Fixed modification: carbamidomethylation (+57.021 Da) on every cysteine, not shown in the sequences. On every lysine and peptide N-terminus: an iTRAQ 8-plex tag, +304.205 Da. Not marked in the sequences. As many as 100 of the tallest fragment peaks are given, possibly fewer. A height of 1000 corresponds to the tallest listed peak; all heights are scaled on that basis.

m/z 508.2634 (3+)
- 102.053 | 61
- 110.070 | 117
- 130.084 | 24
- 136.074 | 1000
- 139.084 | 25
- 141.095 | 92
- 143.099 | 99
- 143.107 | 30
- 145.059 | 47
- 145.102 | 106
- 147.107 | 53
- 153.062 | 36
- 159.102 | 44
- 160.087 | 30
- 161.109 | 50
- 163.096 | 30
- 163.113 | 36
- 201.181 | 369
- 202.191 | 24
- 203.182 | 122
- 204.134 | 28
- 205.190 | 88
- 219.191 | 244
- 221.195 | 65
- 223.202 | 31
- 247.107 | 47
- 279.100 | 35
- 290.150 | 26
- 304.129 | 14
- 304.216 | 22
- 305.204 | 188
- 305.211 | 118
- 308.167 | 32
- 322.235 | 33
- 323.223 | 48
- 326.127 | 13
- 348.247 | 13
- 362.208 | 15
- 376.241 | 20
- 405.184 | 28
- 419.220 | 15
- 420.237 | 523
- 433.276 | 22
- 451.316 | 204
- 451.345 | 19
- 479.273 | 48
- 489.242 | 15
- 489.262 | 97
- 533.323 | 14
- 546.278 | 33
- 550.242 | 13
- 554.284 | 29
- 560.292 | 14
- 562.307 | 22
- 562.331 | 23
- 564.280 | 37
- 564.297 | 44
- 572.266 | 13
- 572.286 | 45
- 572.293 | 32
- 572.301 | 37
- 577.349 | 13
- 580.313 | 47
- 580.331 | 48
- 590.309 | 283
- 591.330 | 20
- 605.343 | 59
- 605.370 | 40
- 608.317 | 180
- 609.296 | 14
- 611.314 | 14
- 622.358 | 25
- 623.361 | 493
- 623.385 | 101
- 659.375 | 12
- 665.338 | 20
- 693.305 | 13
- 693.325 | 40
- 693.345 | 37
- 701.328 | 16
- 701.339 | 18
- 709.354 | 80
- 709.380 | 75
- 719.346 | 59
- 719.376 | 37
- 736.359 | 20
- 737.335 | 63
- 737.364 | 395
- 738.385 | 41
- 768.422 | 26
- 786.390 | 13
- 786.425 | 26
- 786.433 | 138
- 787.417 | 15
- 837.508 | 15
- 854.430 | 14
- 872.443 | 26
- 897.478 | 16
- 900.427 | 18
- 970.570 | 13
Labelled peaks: imm. Y (136.074), intact tag (305.211), b(1) (420.237), y(1) (451.316), a(2) (479.273), b(2)-H2O (489.262), a(3) (580.331), b(3)-H2O (590.309), b(3) (608.317), y(3) (623.361), b(4)-H2O (719.346), b(4) (737.364), y(4) (786.433), y(5)-H2O (897.478), b(5) (900.427)
Peptide call: DSTEYN[Deamidated]GK - 0.95
Calculated monoisotopic mass: 1521.7772 Da | Mass error: -5.8 ppm | Matched intensity: 49% | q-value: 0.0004 | Observed mass: 1521.768 Da

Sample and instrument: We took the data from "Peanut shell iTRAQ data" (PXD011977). Organism of origin: Arachis hypogaea. The sample: run type: fraction series; material: shell; extract: high-pH reversed-phase peptide fraction; itraq channels: mixed treatment conditions. Digestion: trypsin. Instrument of acquisition: TripleTOF 5600.